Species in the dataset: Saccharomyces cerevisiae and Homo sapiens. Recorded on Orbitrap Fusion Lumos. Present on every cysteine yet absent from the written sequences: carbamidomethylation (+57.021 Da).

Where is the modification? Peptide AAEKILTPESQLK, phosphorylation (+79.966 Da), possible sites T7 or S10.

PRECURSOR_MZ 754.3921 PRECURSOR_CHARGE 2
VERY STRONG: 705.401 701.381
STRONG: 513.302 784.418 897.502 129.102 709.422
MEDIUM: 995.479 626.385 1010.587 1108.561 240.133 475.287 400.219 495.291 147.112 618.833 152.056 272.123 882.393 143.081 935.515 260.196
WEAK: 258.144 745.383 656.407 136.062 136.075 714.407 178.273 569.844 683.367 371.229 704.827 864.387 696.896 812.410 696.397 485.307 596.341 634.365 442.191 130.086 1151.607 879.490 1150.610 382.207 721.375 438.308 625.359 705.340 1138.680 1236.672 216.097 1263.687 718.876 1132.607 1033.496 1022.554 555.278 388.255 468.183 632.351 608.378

The site that agrees with y4+ at 475.287, y6+ at 701.381 and b9+ at 1033.496 is T7 and not S10. The site is T7, that is, AAEKILT[Phospho]PESQLK.

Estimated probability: 99%
Peaks accounted for:
129.102  y1-H2O+
130.086  y1-NH3+
143.081  b2+
147.112  y1+
216.097  int(SQ)
240.133  int(EK-H2O)
258.144  int(EK)
260.196  y2+
272.123  b3+
371.229  y3-NH3+
382.207  b4-H2O+
388.255  y3+
400.219  b4+
442.191  int(PESQ)
475.287  y4+
485.307  a5+
495.291  b5-H2O+
513.302  b5+
555.278  int(PESQL)
569.844  y10-H3PO4++
608.378  b6-H2O+
618.833  y10++
626.385  b6+
632.351  b12-H3PO4++
634.365  y11-H3PO4++
701.381  y6+
705.401  precursor-H3PO4++
709.422  b7-H3PO4+
718.876  y12++
745.383  precursor-H2O++
784.418  y7-H3PO4+
864.387  y7-H2O+
882.393  y7+
897.502  y8-H3PO4+
935.515  b9-H3PO4+
995.479  y8+
1010.587  y9-H3PO4+
1022.554  b10-H3PO4+
1033.496  b9+
1108.561  y9+
1138.680  y10-H3PO4+
1150.610  b11-H3PO4+
1151.607  b11-H3PO4+ isotope
1263.687  b12-H3PO4+